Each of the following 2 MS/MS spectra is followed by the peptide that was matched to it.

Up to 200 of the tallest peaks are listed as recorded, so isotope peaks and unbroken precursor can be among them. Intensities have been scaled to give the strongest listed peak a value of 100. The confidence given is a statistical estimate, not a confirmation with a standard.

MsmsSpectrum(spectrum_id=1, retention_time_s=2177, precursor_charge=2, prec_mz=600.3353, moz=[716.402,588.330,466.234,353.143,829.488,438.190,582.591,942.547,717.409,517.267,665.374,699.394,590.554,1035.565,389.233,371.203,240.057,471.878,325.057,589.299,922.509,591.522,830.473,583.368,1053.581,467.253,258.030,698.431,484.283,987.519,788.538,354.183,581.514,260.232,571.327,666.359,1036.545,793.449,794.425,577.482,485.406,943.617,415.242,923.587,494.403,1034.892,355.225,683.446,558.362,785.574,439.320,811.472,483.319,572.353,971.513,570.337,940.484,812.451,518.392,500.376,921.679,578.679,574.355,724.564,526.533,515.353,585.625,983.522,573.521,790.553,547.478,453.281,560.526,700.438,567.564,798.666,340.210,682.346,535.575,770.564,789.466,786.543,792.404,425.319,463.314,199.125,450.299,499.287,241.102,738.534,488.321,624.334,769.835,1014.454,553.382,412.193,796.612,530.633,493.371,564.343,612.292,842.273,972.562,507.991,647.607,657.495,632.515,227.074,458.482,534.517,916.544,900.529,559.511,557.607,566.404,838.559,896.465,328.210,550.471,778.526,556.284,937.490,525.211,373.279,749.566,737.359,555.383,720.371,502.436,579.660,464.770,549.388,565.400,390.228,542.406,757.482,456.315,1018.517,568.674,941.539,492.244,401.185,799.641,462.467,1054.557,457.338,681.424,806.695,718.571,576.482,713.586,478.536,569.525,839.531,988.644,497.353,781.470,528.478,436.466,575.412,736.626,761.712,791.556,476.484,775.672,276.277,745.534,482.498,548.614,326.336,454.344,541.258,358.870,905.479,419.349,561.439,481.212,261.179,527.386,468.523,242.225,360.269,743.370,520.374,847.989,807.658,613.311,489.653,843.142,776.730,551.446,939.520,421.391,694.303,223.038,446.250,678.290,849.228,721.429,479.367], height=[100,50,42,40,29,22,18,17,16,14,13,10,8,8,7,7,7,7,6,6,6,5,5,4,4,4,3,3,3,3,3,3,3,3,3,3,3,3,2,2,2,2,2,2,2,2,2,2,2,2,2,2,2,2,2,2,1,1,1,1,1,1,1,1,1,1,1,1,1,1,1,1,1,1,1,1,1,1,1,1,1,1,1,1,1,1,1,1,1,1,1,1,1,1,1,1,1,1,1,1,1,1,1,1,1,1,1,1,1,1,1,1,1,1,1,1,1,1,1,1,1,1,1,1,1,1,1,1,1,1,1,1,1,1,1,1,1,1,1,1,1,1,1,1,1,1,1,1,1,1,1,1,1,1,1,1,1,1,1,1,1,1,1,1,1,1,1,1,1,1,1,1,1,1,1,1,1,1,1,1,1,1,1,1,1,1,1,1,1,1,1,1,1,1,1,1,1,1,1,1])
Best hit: EQLIQAQEIK (0.98)
Modifications: none
Precursor neutral mass: 1198.656 Da
Residues the ladder does not order: E1-Q2, A6-Q7
Annotation:
b3-NH3	354.183
b3	371.203
y3	389.233
y7^2	415.242
b4-NH3	467.253
b4	484.283
y4-H2O	499.287
y5-H2O	570.337
y5-NH3	571.327
y5	588.330
b6-H2O	665.374
b6-NH3	666.359
y6-NH3	699.394
y6	716.402
y6 M+1	717.409
b7-H2O	793.449
b7-NH3	794.425
y7-H2O	811.472
y7-NH3	812.451
y7	829.488
b8-H2O	922.509
b8	940.484
y8	942.547
b9-H2O	1035.565
b9-NH3	1036.545
b9	1053.581

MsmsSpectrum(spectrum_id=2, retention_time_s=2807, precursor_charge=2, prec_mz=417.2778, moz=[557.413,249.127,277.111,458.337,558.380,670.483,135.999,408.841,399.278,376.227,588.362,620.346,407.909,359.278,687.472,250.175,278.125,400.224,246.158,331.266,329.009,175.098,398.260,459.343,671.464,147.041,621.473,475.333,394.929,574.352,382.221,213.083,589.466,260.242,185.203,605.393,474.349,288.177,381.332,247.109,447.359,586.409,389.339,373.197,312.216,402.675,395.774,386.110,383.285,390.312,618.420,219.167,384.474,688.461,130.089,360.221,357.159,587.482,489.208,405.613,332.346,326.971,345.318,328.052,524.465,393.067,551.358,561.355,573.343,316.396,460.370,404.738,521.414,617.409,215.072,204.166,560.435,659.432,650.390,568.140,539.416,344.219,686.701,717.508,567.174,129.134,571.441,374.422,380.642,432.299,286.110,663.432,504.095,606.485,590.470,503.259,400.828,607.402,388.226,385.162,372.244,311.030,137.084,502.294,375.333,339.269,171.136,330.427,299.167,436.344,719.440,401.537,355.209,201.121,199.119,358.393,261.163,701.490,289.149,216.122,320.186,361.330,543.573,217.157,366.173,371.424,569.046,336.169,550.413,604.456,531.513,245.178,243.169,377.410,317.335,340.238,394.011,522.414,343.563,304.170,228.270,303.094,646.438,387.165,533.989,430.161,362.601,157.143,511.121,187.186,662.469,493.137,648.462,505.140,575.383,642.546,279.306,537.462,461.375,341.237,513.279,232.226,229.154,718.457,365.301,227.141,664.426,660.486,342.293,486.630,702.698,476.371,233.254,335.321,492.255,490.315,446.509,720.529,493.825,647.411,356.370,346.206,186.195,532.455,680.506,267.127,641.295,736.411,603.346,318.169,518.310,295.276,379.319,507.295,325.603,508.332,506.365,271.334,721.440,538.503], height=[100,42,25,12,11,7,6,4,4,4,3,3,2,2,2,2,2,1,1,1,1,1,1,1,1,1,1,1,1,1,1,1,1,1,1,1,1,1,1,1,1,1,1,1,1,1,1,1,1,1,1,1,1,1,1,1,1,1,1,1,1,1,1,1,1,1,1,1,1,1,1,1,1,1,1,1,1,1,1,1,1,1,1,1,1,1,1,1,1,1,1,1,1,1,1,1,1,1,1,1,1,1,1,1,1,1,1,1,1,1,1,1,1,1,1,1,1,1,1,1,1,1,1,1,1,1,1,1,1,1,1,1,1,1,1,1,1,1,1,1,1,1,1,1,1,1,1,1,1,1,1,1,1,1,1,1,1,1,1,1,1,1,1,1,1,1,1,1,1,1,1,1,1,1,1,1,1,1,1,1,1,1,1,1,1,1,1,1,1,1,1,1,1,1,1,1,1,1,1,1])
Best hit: YLVVLVK (0.99)
Modifications: none
Precursor neutral mass: 832.541 Da
Residues the ladder does not order: none
Annotation:
y1-NH3	130.089
y2-NH3	229.154
y3	359.278
b3	376.227
y4	458.337
y4 M+1	459.343
y5	557.413
b5	588.362
y6	670.483
b6	687.472

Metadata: The protein sample was treated with trypsin for digestion. Spectra from LTQ Orbitrap Velos, fragmentation method CID.